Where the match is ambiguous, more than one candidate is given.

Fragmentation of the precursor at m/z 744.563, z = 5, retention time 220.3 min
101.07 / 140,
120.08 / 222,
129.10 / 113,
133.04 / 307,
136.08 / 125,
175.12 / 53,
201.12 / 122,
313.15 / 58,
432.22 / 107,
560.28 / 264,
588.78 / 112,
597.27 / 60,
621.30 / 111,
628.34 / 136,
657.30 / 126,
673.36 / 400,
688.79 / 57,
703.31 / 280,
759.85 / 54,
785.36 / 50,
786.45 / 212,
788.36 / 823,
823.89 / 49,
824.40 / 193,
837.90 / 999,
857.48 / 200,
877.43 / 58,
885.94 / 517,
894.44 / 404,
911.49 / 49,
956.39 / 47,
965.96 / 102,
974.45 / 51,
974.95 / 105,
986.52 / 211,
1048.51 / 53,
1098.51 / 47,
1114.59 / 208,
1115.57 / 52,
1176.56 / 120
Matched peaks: 175.12: y1 | 432.22: y3 | 560.28: y4 | 673.36: y5 | 786.45: y6 | 857.48: y7 | 986.52: y8 | 1114.59: y9 | 885.94: y15^2 | 965.96: y16^2 | 597.27: b12^2 | 703.31: b14^2 | 759.85: b15^2 | 788.36: b16^2 | 837.90: b17^2 | 894.44: b18^2 | 974.45: b19^2 | 877.43: y15-NH3^2 | 657.30: int(PTGC(cam)QL) | 101.07: immonium Q | 133.04: immonium C(cam) | 974.95: b19^2 13C
Leading candidate: KAPDAGGC(cam)LHADPDLGVLC(cam)PTGC(cam)QLQEALLQQER selected as M+1
Confidence: probable
Competing matches: none
Source protein: Fibrinogen beta chain (FGB, P02675)
Location: 88-121
Measured neutral mass: 3717.779 Da (M+1 peak)
Order not fixed by the main ion series: K1-D12, P13-D14, P20-L25, Q32-E33

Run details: The sample originates from Homo sapiens. Sample conditions: fraction: 07. Digestion was done with trypsin. The peptide ions were fragmented by HCD.